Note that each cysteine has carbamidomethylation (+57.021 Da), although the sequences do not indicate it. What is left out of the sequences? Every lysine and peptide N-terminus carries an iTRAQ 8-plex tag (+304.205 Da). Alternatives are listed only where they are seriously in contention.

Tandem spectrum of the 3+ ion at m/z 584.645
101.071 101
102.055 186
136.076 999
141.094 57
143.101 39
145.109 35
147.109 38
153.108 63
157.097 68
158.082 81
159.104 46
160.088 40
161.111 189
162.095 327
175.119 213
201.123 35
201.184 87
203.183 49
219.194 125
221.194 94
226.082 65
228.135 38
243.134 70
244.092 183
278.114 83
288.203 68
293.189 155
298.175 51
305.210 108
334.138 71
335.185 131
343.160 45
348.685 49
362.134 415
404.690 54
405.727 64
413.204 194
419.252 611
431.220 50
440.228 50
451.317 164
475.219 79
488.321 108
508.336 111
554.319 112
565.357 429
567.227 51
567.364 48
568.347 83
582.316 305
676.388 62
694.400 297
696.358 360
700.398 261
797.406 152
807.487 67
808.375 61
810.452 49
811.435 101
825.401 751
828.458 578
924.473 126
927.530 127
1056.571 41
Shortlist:
#1 NYNEVQDPSLLR 99%
Modifications: only the fixed ones
Molecular formula: C69[13C]7H122N21[15N]O25
Calculated mass: 1750.9157 Da
Backbone bonds with an ion: 10 of 11
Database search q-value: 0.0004
Protein match: Lutein deficient 1-like protein (LUT1-1, B7GCY2)
Position in protein: 373-384
Taxon: Phaeodactylum tricornutum
Stretches of unproven order: S9-L10
Peak annotations:
101.071 101 imm(Q)
102.055 186 imm(E)
136.076 999 imm(Y)
141.094 57 unassigned
143.101 39 unassigned
145.109 35 unassigned
147.109 38 unassigned
153.108 63 unassigned
157.097 68 unassigned
158.082 81 unassigned
159.104 46 unassigned
160.088 40 unassigned
161.111 189 unassigned
162.095 327 unassigned
175.119 213 y1
201.123 35 SL internal
201.184 87 unassigned
203.183 49 unassigned
219.194 125 unassigned
221.194 94 unassigned
226.082 65 NE-18 internal
228.135 38 VQ internal
243.134 70 unassigned
244.092 183 NE internal
278.114 83 YN internal
288.203 68 y2
293.189 155 y5(2+)
298.175 51 PSL internal
305.210 108 cleaved tag
334.138 71 unassigned
335.185 131 unassigned
343.160 45 NEV internal
348.685 49 unassigned
362.134 415 unassigned
404.690 54 unassigned
405.727 64 y7-18(2+)
413.204 194 DPSL internal
419.252 611 b1
431.220 50 unassigned
440.228 50 unassigned
451.317 164 unassigned
475.219 79 unassigned
488.321 108 y4
508.336 111 unassigned
554.319 112 a2
565.357 429 unassigned
567.227 51 unassigned
567.364 48 y5-18
568.347 83 y5-17
582.316 305 b2
676.388 62 unassigned
694.400 297 unassigned
696.358 360 b3
700.398 261 y6
797.406 152 a4
807.487 67 unassigned
808.375 61 b4-17
810.452 49 y7-18
811.435 101 y7-17
825.401 751 b4
828.458 578 y7
924.473 126 b5
927.530 127 y8
1056.571 41 y9

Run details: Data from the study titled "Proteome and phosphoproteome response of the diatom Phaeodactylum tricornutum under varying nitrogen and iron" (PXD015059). Species: Phaeodactylum tricornutum. The sample: material: cells. The digestion used trypsin. Note that the instrument was LTQ Orbitrap Velos.